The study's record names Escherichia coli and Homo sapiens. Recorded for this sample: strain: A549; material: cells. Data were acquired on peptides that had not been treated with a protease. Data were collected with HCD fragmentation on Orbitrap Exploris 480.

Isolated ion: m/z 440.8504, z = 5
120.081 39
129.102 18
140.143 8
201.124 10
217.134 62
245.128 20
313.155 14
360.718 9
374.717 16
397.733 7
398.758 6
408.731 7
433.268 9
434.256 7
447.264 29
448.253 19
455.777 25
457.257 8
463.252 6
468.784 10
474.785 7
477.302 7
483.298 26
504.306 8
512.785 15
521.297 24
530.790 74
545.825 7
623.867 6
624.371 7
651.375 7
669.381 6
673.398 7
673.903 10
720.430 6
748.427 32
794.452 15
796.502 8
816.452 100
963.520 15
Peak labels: y2 (313.155), y6 (816.452), y6^2 (408.731), y7 (963.520), y8^2 (530.790), b7 (796.502), b7^2 (398.758), b8^2 (455.777), b9^2 (521.297), b8-NH3^2 (447.264), b9-NH3^2 (512.785), a2 (201.124), int PF-CO (217.134), int PF (245.128), int PRLH (504.306), int PRLHF (651.375), int PFPRLH (748.427), F immonium (120.081)
Ranked matches:
1) DLRKLAVNMVPFPRLHFF (confidence 0.90)
Theoretical neutral mass: 2199.2139 Da; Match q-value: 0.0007; Observed mass: 2199.216 Da; Residues the ladder does not order: D1-V7, P13-H16